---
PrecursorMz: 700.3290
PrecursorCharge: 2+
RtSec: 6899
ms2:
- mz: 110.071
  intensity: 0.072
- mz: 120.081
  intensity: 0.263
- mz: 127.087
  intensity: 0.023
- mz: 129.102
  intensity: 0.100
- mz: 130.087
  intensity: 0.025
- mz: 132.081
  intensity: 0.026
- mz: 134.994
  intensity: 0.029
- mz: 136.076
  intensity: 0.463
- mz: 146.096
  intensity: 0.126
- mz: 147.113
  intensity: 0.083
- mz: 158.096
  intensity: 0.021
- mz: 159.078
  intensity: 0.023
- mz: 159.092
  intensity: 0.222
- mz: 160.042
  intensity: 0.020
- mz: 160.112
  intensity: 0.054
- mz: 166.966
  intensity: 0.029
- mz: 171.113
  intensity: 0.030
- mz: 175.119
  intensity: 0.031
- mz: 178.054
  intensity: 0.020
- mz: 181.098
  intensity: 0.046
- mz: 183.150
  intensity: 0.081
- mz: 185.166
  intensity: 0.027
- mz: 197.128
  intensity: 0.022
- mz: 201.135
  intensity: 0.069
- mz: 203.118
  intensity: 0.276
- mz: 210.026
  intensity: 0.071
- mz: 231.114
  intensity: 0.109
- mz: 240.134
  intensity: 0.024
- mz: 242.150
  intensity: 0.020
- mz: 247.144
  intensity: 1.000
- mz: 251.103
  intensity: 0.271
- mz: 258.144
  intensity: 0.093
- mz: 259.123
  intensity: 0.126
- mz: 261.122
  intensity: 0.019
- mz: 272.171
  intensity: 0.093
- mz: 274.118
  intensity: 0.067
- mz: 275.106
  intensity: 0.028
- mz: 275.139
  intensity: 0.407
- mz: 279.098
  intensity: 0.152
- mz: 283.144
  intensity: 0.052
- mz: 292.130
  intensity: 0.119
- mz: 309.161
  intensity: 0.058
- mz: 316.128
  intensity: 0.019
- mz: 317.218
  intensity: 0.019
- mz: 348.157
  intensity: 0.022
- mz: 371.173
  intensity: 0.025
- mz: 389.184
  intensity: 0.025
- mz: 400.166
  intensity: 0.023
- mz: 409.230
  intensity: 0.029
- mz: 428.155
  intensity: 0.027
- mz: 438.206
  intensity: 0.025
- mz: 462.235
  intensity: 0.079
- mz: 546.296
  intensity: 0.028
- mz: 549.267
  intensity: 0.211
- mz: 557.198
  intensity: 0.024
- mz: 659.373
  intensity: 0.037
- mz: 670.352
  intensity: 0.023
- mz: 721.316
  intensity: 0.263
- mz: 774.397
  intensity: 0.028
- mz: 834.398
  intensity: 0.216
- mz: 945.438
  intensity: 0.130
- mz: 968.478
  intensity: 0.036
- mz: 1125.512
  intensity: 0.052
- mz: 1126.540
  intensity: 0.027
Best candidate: [+26.0157]-TFYQIGDSWEK
Certainty: high
Calculated mass: 1398.6456 Da
Intensity explained: 62%
Cleavages seen: 7 of 10
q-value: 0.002
Order not shown by the fragments: T1-F2, G6-D7, W9-E10
Fragment assignments: 120.081 immonium F, 129.102 y1-H2O, 130.087 y1-NH3, 136.076 immonium Y, 147.113 y1, 159.092 immonium W, 171.113 internal-IG, 242.150 internal-QI, 247.144 a2, 258.144 y2-H2O, 274.118 internal-SW, 275.139 b2, 292.130 internal-YQ, 316.128 internal-WE, 438.206 b3, 462.235 y3, 549.267 y4, 721.316 y6, 834.398 y7, 945.438 y8-NH3, 1125.512 y9

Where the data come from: The protease here was trypsin. Spectra from Q Exactive HF.